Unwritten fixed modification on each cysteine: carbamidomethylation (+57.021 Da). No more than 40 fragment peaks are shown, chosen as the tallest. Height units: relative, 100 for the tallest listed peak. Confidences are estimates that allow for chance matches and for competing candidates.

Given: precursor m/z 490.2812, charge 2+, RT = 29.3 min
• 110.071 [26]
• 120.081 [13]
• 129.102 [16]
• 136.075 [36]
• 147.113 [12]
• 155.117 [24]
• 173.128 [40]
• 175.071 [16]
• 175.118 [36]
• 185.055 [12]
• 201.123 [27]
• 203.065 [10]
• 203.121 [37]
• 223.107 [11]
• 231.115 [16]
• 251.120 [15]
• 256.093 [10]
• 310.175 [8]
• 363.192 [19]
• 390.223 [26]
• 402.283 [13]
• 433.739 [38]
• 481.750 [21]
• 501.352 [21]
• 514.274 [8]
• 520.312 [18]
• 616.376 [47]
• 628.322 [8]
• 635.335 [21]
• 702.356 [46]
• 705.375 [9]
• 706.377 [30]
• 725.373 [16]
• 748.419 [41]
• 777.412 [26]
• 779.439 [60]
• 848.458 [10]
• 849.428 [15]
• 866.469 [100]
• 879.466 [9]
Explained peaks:
  136.075 immonium Y
  173.128 a2
  175.118 y1
  201.123 b2
  390.223 y6++
  402.283 y3
  433.739 y7++
  501.352 y4
  616.376 y5
  779.439 y6
  848.458 y7-H2O
  866.469 y7
Proposed sequence: ISYDVVKR
Confidence: 99%
Mods: none
Chemical formula: C44H74N12O13
Monoisotopic mass: 978.5498 Da
Precursor error: -2.0 ppm
Share of listed intensity explained: 47%
Source protein: Coatomer subunit gamma-2 (COPG2, Q9UBF2)
Location: 169-176
Precursor neutral mass: 978.548 Da
Residues whose order the peaks leave open: V6-K7

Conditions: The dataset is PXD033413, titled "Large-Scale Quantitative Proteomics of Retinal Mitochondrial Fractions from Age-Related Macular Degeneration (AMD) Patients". The sample was prepared from Homo sapiens. Sample conditions: material: retinal pigment epithelium, organelle-enriched fraction; clinical group: early AMD (Minnesota Grading System stage 2). Digestion enzyme: trypsin. Instrument = Orbitrap Fusion Lumos.